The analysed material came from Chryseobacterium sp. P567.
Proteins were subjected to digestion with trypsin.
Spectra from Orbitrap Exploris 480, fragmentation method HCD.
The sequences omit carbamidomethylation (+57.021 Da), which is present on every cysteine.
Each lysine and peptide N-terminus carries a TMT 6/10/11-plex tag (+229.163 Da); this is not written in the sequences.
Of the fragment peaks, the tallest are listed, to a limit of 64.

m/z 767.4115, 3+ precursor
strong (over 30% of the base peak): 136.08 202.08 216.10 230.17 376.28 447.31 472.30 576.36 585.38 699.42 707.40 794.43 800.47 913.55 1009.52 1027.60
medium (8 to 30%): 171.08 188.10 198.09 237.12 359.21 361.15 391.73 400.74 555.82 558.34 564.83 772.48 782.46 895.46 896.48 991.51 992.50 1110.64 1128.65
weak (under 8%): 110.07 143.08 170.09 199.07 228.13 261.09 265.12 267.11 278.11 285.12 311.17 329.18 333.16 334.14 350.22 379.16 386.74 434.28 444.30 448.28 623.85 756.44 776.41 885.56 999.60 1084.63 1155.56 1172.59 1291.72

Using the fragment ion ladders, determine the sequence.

Charge 3+ and m/z 767.4115 put the neutral mass of the precursor at 2299.213 Da.

From the C-terminus, the y series, with water plus one proton (19.018) as its origin:
y1 376.28: +357.26 = K(+229.16)
y2 447.31: +71.03 = A
y3 576.36: +129.05 = E
y4 707.40: +131.04 = M
y5 794.43: +87.03 = S
y7 1009.52: +215.09 = maybe N + T, or Q + S; order not shown
y8 1172.59: +163.07 = Y
From the last y ion to the whole peptide (MH+): 1127.63 = a gap (residues unknown)

The b ladder begins at 1.007 (a proton) and is read from the N-terminus:
b1 359.21: +358.20 = E with the terminal +229.16
b2 472.30: +113.09 = L/I
b3 585.38: +113.08 = L/I
b4 699.42: +114.04 = N
b5 800.47: +101.05 = T
b6 913.55: +113.08 = L/I
b7 1027.60: +114.05 = N
b8 1128.65: +101.05 = T
b9 1291.72: +163.07 = Y

These singly charged ions give only part of the sequence: ELLNTLNTY[215.09 Da]SMEAK. Any L could be I.

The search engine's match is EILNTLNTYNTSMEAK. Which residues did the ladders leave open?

215.09 Da is NT, whose residues add up to 215.091.
The whole peptide comes to 2299.214 Da, against 2299.213 measured.

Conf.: 99%
Marked peaks: 800.47 b5, 447.31 y2, 576.36 y3, 376.28 y1, 699.42 b4, 794.43 y5, 136.08 immonium Y, 707.40 y4, 913.55 b6, 585.38 b3, 216.10 int. NT, 1009.52 y7, 230.17 whole tag, 472.30 b2, 1027.60 b7, 198.09 int. NT-H2O, 782.46 b5-H2O, 359.21 b1, 1128.65 b8, 992.50 y7-NH3, 1110.64 b8-H2O, 237.12 int. TY-CO, 772.48 a5, 361.15 int. NTY-H2O, 188.10 int. NT-CO, 991.51 y7-H2O, 558.34 y3-H2O, 1172.59 y8, 379.16 int. NTY, 278.11 int. YN, 329.18 int. LNT, 444.30 a2, 885.56 a6, 228.13 int. LN, 1155.56 y8-NH3, 265.12 int. TY, 1291.72 b9, 311.17 int. LNT-H2O, 776.41 y5-H2O, 261.09 int. ME, 999.60 a7